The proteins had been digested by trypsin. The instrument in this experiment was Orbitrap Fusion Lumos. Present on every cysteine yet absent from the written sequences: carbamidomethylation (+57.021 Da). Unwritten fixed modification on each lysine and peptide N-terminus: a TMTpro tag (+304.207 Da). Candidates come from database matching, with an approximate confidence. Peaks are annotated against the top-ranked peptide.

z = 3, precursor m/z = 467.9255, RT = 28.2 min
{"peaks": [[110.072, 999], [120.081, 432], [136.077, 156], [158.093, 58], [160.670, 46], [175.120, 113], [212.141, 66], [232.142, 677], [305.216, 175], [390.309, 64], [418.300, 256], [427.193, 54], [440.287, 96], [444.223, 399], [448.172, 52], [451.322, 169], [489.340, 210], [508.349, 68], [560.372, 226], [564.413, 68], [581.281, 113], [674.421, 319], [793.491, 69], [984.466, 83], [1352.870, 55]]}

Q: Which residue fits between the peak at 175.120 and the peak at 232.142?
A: The spacing comes out at 57.022. That corresponds to glycine (G), residue mass 57.021.

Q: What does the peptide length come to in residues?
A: 10 residues.

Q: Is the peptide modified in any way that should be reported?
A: No.

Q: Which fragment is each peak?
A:
* 110.072 = immonium H
* 232.142 = y2+
* 120.081 = immonium F
* 444.223 = y4+
* 674.421 = b4+
* 418.300 = b1+
* 560.372 = b3+
* 489.340 = b2+
* 305.216 = tag ion
* 581.281 = y5+
* 175.120 = y1+
* 984.466 = y9+
* 390.309 = a1+
* 158.093 = y1-NH3+
* 427.193 = y4-NH3+

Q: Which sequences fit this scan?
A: LAANFHPDGR
Probability correct: 0.99
Other possibilities: n/a

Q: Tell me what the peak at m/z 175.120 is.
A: m/z 175.120 = y1+; the last residue (R), charge 1+.

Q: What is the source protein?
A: TBC1 domain family member 25 (Tbc1d25, A1A5B6), residues 416 to 425.

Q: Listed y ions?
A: y1, y2, y4, y5 and y9.

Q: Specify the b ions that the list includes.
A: b1, b2, b3 and b4.